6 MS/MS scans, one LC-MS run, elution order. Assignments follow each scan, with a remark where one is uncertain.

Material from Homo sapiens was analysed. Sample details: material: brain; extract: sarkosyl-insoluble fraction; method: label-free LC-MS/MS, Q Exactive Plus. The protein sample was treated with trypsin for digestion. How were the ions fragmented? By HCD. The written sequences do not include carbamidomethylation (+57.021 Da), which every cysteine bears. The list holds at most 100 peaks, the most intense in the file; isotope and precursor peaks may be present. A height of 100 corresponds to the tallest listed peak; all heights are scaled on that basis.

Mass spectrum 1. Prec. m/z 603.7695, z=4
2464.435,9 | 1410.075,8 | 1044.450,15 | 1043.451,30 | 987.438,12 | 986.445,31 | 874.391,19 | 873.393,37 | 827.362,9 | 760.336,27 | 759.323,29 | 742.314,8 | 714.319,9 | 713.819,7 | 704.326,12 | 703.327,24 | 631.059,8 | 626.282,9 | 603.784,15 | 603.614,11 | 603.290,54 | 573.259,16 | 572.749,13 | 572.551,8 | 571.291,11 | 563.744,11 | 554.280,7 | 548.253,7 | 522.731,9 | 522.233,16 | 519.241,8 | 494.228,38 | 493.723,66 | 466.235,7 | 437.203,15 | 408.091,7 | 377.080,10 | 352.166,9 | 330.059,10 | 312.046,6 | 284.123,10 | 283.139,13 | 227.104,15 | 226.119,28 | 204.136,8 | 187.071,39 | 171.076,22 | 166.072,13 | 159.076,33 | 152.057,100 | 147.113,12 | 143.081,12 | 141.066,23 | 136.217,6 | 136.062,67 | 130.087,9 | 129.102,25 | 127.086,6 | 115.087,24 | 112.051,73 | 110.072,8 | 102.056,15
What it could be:
1. GESGNKGEP[Oxidation]GSAGPQGP[Oxidation]P[Oxidation]GPSGEEGK	very low, 35%
Peak identities:
immonium E: 102.056
y1-H2O: 129.102
y1-NH3: 130.087
int(P[Oxidation]G-CO): 143.081
y1: 147.113
a2: 159.076
int(P[Oxidation]G): 171.076
b2: 187.071
y2: 204.136
int(PQ): 226.119
int(P[Oxidation]P[Oxidation]): 227.104
int(GPQ): 283.139
int(GP[Oxidation]P[Oxidation]): 284.123
y7^2+: 352.166
y9^2+: 437.203
y10^2+: 493.723
y10^2+ isotope: 494.228
y5: 519.241
y11^2+: 522.233
y11^2+ isotope: 522.731
b13-H2O^2+: 563.744
b13^2+: 572.749
b6: 573.259
y13-NH3^2+: 626.282
y7: 703.327
y7 isotope: 704.326
b16^2+: 713.819
b16^2+ isotope: 714.319
b8-NH3: 742.314
b8: 759.323
y8: 760.336
y18^2+: 827.362
y9: 873.393
y9 isotope: 874.391
y10: 986.445
y11: 1043.451
y11 isotope: 1044.450

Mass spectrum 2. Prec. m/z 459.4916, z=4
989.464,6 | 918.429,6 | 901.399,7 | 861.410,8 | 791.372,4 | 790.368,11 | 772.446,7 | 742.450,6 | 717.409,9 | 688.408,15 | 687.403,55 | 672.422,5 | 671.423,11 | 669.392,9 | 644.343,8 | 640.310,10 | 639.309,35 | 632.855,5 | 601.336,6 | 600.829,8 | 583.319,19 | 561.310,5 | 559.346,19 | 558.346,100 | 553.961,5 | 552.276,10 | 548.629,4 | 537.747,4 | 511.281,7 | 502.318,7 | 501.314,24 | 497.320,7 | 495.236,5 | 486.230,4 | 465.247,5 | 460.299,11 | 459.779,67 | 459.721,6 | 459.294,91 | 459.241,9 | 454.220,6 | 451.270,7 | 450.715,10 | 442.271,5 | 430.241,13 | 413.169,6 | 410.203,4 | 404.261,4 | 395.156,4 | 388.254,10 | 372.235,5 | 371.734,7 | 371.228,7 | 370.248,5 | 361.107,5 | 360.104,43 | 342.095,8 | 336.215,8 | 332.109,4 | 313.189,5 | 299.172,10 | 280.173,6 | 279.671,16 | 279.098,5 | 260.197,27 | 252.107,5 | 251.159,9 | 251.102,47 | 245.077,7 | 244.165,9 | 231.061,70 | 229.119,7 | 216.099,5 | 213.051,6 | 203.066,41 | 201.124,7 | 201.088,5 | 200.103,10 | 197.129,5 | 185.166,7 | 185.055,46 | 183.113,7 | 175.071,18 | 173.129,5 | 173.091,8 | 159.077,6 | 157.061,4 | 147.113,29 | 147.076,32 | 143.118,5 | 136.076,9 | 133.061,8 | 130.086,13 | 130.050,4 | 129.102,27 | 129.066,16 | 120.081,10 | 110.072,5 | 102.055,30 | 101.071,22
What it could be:
1. SSQGSRSSSLDALGPTRK at M+1	high, 99%
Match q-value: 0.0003
Peak identities:
immonium Q: 101.071
y1-H2O: 129.102
y1-NH3: 130.086
a2: 147.076
y1: 147.113
b2-H2O: 157.061
b2: 175.071
y4^2+: 251.159
y5^2+: 279.671
y5^2+ isotope: 280.173
y6^2+: 336.215
y3: 404.261
prec^4+: 459.241
y4: 501.314
y4 isotope: 502.318
y15^3+: 511.281
b11-H2O^2+: 537.747
y16^3+: 553.961
y5: 558.346
y5 isotope: 559.346
y6: 671.423
y6 isotope: 672.422
y7: 742.450

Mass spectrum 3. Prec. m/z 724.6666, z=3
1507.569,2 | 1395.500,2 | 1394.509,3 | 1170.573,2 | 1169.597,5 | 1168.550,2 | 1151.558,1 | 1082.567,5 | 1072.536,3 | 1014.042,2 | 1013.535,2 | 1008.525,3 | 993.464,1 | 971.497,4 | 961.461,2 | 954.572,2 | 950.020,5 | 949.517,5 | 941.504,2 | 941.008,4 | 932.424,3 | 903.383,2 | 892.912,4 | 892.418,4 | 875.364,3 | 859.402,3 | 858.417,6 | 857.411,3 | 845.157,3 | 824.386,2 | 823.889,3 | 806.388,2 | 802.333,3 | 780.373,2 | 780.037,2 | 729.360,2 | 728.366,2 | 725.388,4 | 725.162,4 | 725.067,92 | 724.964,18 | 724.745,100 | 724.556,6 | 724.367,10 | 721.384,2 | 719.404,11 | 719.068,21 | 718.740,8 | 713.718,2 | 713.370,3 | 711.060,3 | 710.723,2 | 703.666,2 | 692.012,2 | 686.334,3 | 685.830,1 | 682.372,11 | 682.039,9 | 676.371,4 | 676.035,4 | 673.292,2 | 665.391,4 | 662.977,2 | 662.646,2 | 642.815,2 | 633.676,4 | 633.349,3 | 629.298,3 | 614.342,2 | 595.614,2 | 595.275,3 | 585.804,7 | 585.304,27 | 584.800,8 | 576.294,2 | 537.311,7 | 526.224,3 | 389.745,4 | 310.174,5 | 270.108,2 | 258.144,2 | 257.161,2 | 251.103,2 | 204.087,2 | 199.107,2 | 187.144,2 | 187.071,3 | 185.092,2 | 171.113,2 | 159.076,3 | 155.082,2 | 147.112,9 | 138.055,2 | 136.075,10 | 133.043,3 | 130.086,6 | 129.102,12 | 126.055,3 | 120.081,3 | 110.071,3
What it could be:
1. DATTHFETTCDDIKNIYK	high, 99%
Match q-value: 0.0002
Peak identities:
immonium H: 110.071
immonium F: 120.081
y1-H2O: 129.102
y1-NH3: 130.086
immonium C(cam): 133.043
immonium Y: 136.075
y1: 147.112
a2: 159.076
b2: 187.071
b3-H2O: 270.108
y2: 310.174
y6^2+: 389.745
b5: 526.224
y16^3+: 662.646
y16^3+ isotope: 662.977
y5: 665.391
b6: 673.292
y11^2+: 685.830
b7: 802.333
y13^2+: 823.889
y13^2+ isotope: 824.386
b15^2+: 875.364
y14^2+: 892.418
y14^2+ isotope: 892.912
b8: 903.383
y16^2+: 993.464
y8: 1008.525
y9: 1168.550
b12: 1394.509
b12 isotope: 1395.500

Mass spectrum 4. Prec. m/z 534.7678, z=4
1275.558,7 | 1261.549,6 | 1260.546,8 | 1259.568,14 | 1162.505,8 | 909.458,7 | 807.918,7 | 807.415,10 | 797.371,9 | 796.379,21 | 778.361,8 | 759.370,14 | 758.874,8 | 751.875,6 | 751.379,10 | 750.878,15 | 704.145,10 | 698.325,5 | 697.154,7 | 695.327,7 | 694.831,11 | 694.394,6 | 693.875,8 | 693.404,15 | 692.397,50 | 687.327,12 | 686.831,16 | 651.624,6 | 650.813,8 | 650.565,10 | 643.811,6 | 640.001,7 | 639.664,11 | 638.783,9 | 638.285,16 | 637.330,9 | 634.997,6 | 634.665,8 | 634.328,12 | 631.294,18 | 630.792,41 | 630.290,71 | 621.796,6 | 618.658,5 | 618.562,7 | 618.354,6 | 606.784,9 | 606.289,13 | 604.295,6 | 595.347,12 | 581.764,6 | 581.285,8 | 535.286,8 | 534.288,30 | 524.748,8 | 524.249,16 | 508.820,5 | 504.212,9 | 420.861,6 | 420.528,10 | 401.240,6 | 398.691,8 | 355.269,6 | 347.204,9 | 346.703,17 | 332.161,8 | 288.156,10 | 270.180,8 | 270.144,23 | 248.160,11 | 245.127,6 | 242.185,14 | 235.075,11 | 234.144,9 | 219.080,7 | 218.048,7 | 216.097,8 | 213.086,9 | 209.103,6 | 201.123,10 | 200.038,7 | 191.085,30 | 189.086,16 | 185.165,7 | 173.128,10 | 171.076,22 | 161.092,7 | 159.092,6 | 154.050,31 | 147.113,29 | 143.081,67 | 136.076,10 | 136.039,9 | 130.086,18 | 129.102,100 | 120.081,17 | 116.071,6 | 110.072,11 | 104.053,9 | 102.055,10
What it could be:
1. SM[Oxidation]STVIKLPDESFRMYSK at M+1	high, 99%
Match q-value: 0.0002
Peak identities:
immonium E: 102.055
immonium M: 104.053
immonium F: 120.081
y1-H2O: 129.102
y1-NH3: 130.086
immonium Y: 136.076
y1: 147.113
b2-CH4SO: 171.076
y2: 234.144
b2: 235.075
int(STV-H2O): 270.144
int(STV): 288.156
int(IKL): 355.269
int(STVI): 401.240
y10^3+: 420.528
y10^3+ isotope: 420.861
b5-H2O: 504.212
y8^2+: 524.249
y8^2+ isotope: 524.748
y9^2+: 581.764
y10^2+: 630.290
y10^2+ isotope: 630.792
y10^2+ 2nd isotope: 631.294
y16^3+: 634.328
y16^3+ isotope: 634.665
y16^3+ 2nd isotope: 634.997
b12-H2O^2+: 643.811
y11^2+: 686.831
y11^2+ isotope: 687.327
y12^2+: 750.878
y12^2+ isotope: 751.379
y12^2+ 2nd isotope: 751.875
y13^2+: 807.415
y13^2+ isotope: 807.918
y10: 1259.568

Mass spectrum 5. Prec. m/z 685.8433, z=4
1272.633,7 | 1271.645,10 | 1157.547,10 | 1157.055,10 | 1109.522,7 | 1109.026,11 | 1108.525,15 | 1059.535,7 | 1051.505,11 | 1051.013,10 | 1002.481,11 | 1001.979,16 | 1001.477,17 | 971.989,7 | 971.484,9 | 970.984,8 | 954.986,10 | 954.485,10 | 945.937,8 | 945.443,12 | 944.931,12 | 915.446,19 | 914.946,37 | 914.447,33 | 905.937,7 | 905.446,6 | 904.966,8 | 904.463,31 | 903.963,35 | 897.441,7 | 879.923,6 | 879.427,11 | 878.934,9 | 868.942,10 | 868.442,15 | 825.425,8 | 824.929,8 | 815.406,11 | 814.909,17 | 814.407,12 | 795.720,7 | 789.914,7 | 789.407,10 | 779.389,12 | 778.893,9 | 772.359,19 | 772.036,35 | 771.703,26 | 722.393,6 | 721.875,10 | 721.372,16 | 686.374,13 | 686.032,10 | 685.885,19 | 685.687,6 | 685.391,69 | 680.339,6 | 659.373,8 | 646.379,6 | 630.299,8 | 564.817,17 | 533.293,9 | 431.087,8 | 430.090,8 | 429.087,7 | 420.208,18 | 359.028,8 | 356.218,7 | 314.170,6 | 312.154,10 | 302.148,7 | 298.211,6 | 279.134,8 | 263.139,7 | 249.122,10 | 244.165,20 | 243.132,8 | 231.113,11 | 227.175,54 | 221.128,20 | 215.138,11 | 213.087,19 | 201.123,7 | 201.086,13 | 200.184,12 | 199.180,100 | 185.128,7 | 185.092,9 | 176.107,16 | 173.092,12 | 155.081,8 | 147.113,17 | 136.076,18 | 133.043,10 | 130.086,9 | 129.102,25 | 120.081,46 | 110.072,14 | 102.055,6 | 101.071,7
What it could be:
1. LLEAPDVLCLRLSTEQCQAHEEK at M+1	fairly high, 90%
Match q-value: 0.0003
Peak identities:
immonium Q: 101.071
immonium E: 102.055
immonium H: 110.072
y1-H2O: 129.102
y1-NH3: 130.086
immonium C(cam): 133.043
y1: 147.113
a2: 199.180
a2 isotope: 200.184
b2: 227.175
int(PDV): 312.154
int(LEA): 314.170
b3: 356.218
y15^3+: 630.299
y19^3+: 771.703
y19^3+ isotope: 772.036
y15^2+: 944.931
y16^2+: 1001.477
y16^2+ isotope: 1001.979
y16^2+ 2nd isotope: 1002.481
y17^2+: 1051.013
y18^2+: 1108.525
y18^2+ isotope: 1109.026
y18^2+ 2nd isotope: 1109.522
y19^2+: 1157.055
y19^2+ isotope: 1157.547

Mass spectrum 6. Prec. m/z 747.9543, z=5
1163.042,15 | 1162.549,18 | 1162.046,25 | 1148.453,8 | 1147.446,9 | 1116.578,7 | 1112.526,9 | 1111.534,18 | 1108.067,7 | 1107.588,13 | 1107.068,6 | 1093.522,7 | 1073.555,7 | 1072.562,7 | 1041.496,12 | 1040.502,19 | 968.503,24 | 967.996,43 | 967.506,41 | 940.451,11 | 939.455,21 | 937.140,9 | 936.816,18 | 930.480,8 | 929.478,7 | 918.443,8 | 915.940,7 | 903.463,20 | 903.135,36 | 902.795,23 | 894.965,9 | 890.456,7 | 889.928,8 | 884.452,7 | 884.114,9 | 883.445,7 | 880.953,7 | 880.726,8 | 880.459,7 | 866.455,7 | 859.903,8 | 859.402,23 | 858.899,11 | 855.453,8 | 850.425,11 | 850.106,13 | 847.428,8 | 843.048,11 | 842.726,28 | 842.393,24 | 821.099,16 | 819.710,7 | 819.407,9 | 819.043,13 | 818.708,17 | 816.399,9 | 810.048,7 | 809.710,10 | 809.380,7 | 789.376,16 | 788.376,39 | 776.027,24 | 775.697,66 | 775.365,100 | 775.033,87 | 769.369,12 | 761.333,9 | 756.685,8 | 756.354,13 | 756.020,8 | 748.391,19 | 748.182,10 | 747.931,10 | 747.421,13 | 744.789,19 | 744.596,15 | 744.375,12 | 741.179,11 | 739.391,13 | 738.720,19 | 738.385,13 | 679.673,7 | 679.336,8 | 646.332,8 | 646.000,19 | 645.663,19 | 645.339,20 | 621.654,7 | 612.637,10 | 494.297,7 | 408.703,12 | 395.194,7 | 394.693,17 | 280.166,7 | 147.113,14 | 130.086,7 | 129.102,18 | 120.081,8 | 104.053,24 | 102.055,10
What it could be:
1. GDRAGVLAGHDNRVSCLGVTDDGMAVATGSWDSFLK at M+1	very low, 20%
2. GDR[Deamidated]AGVLAGHDNRVSCLGVTDDGMAVATGSWDSFLK	very low, 5%
Peak identities, assuming the first:
immonium M: 104.053
immonium F: 120.081
y1-H2O: 129.102
y1-NH3: 130.086
y1: 147.113
y4: 494.297
b18^3+: 612.637
b19^3+: 645.663
b19^3+ isotope: 646.000
b19^3+ 2nd isotope: 646.332
b20^3+: 679.336
b20^3+ isotope: 679.673
b15-H2O^2+: 744.375
b22^3+: 756.020
b22^3+ isotope: 756.354
b22^3+ 2nd isotope: 756.685
b23^3+: 775.033
b23^3+ isotope: 775.365
b23^3+ 2nd isotope: 775.697
b23^3+ 3rd isotope: 776.027
b24^3+: 818.708
b24^3+ isotope: 819.043
b25^3+: 842.393
b25^3+ isotope: 842.726
b17^2+: 889.928
b18^2+: 918.443
y8: 939.455
y8 isotope: 940.451
y9: 1040.502
y9 isotope: 1041.496
y31^3+: 1093.522
y10: 1111.534
b23^2+: 1162.046
b23^2+ isotope: 1162.549
b23^2+ 2nd isotope: 1163.042